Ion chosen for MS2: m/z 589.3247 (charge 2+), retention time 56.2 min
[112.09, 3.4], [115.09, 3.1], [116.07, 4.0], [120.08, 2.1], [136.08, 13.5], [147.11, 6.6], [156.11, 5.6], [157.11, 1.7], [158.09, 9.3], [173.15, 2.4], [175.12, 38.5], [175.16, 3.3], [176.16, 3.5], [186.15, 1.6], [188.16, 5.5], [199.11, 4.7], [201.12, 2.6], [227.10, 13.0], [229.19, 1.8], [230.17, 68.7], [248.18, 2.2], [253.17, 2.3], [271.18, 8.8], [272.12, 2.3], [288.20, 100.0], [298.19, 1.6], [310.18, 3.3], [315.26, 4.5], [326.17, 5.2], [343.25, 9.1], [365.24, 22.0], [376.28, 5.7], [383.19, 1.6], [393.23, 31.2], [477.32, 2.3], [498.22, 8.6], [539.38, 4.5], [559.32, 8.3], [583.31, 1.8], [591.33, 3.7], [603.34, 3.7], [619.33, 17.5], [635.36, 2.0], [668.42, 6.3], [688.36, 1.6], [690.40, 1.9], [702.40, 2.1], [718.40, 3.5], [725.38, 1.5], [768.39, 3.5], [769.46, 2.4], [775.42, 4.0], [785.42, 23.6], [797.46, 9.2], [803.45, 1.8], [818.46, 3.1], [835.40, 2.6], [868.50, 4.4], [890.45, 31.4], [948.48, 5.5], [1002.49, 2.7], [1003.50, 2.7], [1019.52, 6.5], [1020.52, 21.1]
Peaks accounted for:
y2: 288.20
whole tag: 230.17
y1: 175.12
b6: 890.45
b1: 393.23
y7: 785.42
a1: 365.24
b3: 619.33
imm. Y: 136.08
int(PE): 227.10
y1-NH3: 158.09
y2-NH3: 271.18
int(PEVGD): 498.22
y5: 559.32
int(PEV): 326.17
int(PE-CO): 199.11
b5: 775.42
a3: 591.33
y7-NH3: 768.39
b4: 718.40
imm. R-NH3: 112.09
int(VGD): 272.12
a4: 690.40
y1-H2O: 157.11
int(PEVG): 383.19
y6: 688.36
Likeliest peptide: (+229.16)-YPEVGDLR
Confidence in the match: firm
PTMs: a TMT 6/10/11-plex tag on the N-terminus; Molecular formula: C50[13C]4H85N12[15N]O16; Calculated monoisotopic mass: 1176.6342 Da; Precursor error: +0.6 ppm; From protein: Transmembrane protein 43 (TMEM43, Q9BTV4); Location: 233-240; Precursor neutral mass: 1176.635 Da; Order not shown by the fragments: none

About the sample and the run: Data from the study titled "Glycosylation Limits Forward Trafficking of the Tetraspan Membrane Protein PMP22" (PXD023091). Sample from Homo sapiens. The study asks how N-glycosylation and ER quality control factors limit plasma membrane trafficking of PMP22 and its Charcot-Marie-Tooth disease variants. Myc-tagged wild type, glycosylation-deficient N41Q and unstable L16P PMP22 were expressed in HEK293 cells and co-immunoprecipitated with anti-myc beads; interacting proteins were quantified by TMT 6-plex against mock (untagged) controls. Experimental condition: strain: HEK293; material: cell lysate; treatment: anti-myc co-immunoprecipitation (PMP22 bait); extract: anti-myc immunoprecipitate; method: TMT 6-plex, MudPIT LC-MS/MS. The protein sample was treated with trypsin for digestion. The spectra were recorded with HCD fragmentation.